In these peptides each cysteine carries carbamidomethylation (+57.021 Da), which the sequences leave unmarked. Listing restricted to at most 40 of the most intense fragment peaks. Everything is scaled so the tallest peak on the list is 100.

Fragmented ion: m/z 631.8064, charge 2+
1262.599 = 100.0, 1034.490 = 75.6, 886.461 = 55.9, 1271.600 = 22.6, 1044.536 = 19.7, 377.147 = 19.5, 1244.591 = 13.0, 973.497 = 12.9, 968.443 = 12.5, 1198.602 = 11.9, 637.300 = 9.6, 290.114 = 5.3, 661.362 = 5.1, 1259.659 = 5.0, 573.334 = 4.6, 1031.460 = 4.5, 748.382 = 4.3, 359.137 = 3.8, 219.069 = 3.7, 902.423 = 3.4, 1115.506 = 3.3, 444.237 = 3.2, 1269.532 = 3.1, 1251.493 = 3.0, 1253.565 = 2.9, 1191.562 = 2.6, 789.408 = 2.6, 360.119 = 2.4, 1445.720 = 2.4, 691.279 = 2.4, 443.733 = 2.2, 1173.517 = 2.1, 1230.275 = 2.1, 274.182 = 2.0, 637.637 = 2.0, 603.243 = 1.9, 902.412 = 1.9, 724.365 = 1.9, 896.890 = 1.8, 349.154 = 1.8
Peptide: AM[Oxidation]ASPESGLEVR (99%)
Molecular formula: C51H87N15O20S
Calculated mass: 1261.5973 Da
Bond coverage: 7 of 11
Residues the ladder does not order: G8-R12
Fragment assignments: 1262.599 precursor+, 886.461 y(8)+, 1044.536 y(10)+, 377.147 b(4)+, 973.497 y(9)+, 290.114 b(3)+, 573.334 y(5)+, 359.137 b(4)-H2O+, 1191.562 y(11)+, 789.408 y(7)+, 443.733 y(8)++, 603.243 b(6)+, 349.154 a(4)+

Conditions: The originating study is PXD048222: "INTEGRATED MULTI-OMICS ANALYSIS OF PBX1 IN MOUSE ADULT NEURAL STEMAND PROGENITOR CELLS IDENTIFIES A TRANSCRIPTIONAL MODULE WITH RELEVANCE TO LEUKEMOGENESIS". Species sampled: Mus musculus. Protein cleavage by trypsin. The mass spectrometer was timsTOF Pro 2. Peaks come from MaxQuant's processed lists, in which most multiply charged fragments are given as 1+.